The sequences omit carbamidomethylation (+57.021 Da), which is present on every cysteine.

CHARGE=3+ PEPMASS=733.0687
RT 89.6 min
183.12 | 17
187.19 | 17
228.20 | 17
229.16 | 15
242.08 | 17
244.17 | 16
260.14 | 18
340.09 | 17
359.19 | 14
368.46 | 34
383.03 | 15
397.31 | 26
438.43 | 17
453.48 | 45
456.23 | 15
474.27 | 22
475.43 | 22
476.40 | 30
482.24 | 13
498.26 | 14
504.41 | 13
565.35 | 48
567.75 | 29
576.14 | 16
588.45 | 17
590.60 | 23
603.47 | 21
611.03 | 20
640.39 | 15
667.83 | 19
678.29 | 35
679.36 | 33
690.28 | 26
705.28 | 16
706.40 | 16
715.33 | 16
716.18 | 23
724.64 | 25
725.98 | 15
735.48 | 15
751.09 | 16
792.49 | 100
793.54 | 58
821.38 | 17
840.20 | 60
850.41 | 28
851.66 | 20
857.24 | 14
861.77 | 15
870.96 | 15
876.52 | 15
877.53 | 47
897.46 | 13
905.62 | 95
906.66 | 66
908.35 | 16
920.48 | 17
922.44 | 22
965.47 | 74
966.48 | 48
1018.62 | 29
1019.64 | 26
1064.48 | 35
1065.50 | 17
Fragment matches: 260.14 (y2 +IK) | 359.19 (y3 +V) | 474.27 (y4 +D) | 690.28 (y6 +SE) | 850.41 (y7 +C) | 965.47 (y8 +D) | 1064.48 (y9 +V) | 565.35 (b5) | 735.48 (b7 +IG) | 368.46 (b7 2+) | 792.49 (b8 +G) | 905.62 (b9 +L) | 453.48 (b9 2+) | 1018.62 (b10 +L) | 456.23 (y4-H2O) | 242.08 (a2 or y2-H2O) | 793.54 (b8 13C) | 906.66 (b9 13C) | 966.48 (y8 13C) | 1065.50 (y9 13C)
Peptide call: RLPVVIGGLLDVDCSEDVIK
How sure: very high
Runners-up: none
Mods: only the fixed ones
Calculated mass: 2196.1824 Da
Precursor mass error: +0.8 ppm
Share of listed intensity explained: 47%
Bonds covered: 12 of 19
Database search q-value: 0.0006
Neutral mass: 2196.184 Da
Peptide ends: one end was not made by the enzyme
Residues the ladder does not order: R1-V5, I6-G7, S15-E16, I19-K20

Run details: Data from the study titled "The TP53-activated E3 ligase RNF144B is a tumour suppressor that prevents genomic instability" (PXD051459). Source organism: Mus musculus. Experimental condition: material: oncogene-expressing (E1A, HRas G12V) mouse embryonic fibroblasts; genotype: control shRNA (Renilla); medium: DMEM with 10% FBS. Peptides were generated by digestion with trypsin. Fragmentation: HCD; instrument: Orbitrap Eclipse. The fragment scans are low resolution (about ±0.5 m/z).